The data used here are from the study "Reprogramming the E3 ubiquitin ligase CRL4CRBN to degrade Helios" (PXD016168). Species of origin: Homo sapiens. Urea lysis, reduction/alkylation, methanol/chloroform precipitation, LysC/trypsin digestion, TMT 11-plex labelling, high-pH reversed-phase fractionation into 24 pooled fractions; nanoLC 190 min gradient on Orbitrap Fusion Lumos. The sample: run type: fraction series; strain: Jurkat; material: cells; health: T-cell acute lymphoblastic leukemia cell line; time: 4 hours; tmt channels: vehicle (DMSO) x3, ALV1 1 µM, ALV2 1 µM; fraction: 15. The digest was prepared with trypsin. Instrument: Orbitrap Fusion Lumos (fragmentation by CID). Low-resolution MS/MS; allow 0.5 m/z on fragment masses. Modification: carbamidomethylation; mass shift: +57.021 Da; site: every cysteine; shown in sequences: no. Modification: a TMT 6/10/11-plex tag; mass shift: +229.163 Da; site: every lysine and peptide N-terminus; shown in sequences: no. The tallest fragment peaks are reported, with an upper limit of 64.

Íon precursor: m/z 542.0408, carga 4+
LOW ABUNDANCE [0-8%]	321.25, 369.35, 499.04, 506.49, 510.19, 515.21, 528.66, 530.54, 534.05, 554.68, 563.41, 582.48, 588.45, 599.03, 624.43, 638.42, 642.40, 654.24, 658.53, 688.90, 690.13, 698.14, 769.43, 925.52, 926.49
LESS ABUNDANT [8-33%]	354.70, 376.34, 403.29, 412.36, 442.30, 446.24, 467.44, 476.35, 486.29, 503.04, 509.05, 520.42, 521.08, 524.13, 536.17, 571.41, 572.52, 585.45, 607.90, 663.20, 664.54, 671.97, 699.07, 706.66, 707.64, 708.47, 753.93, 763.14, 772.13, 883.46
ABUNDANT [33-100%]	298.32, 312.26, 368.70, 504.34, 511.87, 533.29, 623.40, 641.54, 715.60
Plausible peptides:
  QQHLSQAFINQHTVER | very high
Mods: only the fixed ones
Monoisotopic mass: 2164.1340 Da
Cleavages seen: 12 of 15
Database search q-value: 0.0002
Protein: Zinc finger CCCH domain-containing protein 8 (ZC3H8, Q8N5P1)
Protein positions: 176-191
Species: Homo sapiens
Interpreted peaks:
m/z 715.60: y(12)++
m/z 312.26: b(3)++
m/z 623.40: b(3)
m/z 511.87: b(7)++
m/z 504.34: y(4)
m/z 368.70: b(4)++
m/z 585.45: b(8)++
m/z 763.14: b(11)++
m/z 412.36: b(5)++
m/z 772.13: y(13)++
m/z 486.29: b(2)
m/z 607.90: y(10)++
m/z 403.29: y(3)
m/z 476.35: b(6)++
m/z 671.97: y(11)++
m/z 699.07: b(10)++
m/z 572.52: y(9)++
m/z 442.30: y(7)++ or y(11)-H2O+++
m/z 753.93: b(11)-H2O++
m/z 883.46: y(7)
m/z 769.43: y(6)
m/z 321.25: y(5)++
m/z 499.04: y(8)++